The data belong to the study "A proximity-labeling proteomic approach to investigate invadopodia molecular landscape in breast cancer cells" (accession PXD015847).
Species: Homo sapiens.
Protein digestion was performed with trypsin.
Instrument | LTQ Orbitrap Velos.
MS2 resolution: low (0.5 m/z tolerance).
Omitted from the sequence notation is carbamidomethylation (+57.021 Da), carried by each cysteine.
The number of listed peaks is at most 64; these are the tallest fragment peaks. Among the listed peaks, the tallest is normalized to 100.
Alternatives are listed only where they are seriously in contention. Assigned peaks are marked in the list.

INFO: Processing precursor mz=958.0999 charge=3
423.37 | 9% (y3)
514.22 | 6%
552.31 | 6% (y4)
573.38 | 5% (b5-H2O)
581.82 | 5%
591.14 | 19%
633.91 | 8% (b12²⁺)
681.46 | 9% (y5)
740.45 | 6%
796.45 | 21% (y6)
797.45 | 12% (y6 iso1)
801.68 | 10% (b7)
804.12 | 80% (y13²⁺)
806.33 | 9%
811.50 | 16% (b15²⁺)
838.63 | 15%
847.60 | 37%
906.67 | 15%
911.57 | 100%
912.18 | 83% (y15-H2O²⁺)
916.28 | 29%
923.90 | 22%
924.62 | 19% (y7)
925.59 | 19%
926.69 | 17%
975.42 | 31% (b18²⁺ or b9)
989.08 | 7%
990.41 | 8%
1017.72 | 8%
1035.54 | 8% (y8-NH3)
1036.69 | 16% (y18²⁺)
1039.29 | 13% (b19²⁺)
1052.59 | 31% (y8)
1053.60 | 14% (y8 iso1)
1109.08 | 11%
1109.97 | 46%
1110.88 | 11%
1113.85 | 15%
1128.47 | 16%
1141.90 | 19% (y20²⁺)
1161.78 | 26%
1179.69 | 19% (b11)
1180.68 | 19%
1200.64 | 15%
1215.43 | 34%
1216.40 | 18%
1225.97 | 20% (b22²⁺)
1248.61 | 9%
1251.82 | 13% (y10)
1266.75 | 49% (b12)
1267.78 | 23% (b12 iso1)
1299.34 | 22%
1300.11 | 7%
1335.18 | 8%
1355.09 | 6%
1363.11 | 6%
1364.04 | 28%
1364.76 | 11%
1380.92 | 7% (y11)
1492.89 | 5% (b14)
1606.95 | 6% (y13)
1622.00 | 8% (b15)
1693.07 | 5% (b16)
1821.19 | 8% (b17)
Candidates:
#1 [Acetyl]-SFGTRPLSSGFSPEEAQQQDEEFEK | fair
Measured neutral mass: 2871.278 Da